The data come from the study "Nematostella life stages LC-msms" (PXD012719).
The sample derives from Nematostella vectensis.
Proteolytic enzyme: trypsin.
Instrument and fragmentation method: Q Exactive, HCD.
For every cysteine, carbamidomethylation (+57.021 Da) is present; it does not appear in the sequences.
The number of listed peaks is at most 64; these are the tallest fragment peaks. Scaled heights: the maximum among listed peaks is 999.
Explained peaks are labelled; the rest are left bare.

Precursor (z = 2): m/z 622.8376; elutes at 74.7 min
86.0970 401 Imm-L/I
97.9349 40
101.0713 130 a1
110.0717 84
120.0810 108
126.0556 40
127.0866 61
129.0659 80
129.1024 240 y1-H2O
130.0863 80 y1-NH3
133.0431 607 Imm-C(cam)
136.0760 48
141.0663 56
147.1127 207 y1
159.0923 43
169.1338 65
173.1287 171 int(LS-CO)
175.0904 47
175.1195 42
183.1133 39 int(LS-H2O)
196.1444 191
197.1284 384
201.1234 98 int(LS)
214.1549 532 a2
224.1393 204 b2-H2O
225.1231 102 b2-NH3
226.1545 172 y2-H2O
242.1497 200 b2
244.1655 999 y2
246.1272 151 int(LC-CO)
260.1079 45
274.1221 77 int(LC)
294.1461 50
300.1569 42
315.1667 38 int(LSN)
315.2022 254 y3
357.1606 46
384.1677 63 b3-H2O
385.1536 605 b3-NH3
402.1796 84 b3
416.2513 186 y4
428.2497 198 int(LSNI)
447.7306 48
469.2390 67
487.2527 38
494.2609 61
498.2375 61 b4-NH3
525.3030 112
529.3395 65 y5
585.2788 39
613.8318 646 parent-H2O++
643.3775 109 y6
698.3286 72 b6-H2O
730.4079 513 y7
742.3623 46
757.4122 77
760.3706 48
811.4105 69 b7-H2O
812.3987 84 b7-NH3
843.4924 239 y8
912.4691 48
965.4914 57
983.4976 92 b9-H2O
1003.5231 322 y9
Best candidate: QLCLSNITAPK (prob. 0.99)
Mods: only the fixed ones; Molecular formula: C53H93N15O17S; Calculated mass: 1243.6595 Da; Error: +1.0 ppm; Share of listed intensity explained: 79%; Bonds covered: 9 of 10; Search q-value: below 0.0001; From protein: Staphylococcal nuclease domain-containing protein 1 (NEMVEDRAFT_v1g183195, A7RXU0); Protein positions: 37-47; Precursor neutral mass: 1243.661 Da